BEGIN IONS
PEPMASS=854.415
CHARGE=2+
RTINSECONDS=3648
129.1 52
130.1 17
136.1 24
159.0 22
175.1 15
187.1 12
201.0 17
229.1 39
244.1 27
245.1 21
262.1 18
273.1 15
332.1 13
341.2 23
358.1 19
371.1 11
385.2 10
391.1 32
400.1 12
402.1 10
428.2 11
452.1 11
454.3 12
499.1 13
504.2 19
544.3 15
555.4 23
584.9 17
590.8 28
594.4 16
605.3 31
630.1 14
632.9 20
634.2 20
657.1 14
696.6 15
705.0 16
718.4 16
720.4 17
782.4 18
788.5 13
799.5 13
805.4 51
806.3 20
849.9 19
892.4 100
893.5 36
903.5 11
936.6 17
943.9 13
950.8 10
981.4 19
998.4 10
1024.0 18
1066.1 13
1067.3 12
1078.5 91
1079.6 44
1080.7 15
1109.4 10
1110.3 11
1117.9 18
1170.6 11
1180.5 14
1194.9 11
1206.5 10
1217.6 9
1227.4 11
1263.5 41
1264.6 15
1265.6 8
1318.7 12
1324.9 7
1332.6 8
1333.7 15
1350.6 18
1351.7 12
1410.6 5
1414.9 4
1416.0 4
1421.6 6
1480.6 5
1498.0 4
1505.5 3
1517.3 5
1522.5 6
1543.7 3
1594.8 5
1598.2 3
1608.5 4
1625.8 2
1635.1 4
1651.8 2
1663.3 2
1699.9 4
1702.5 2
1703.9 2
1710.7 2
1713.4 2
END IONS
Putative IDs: {"LDESGQWSSLTIESR": 0.99}
Mods: none | Formula: C72H114N20O28 | Calculated monoisotopic mass: 1706.8111 Da | Explained intensity: 44% | Cleavages seen: 14 of 14 | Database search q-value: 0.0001 | Protein's organism: Xenopus laevis | Precursor neutral mass: 1706.815 Da
Labelled peaks:
159.0,immonium W
175.1,y1
201.0,a2
229.1,b2
244.1,y2-18
262.1,y2
358.1,b3
391.1,y3
504.2,y4
605.3,y5
718.4,y6
805.4,y7
806.3,y7 M+1
892.4,y8
893.5,y8 M+1
1078.5,y9
1079.6,y9 M+1
1206.5,y10
1263.5,y11
1264.6,y11 M+1
1332.6,y12-18
1350.6,y12
1351.7,y12 M+1
1594.8,y14

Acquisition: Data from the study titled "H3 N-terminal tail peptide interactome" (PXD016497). The specimen is from Xenopus laevis. Conditions of this sample: material: egg extract; extract: biotinylated H3.3 N-terminal tail peptide pull-down, streptavidin beads. The protease here was trypsin. Instrument: Orbitrap Fusion (fragmentation by HCD). Fragment tolerance: 0.5 m/z.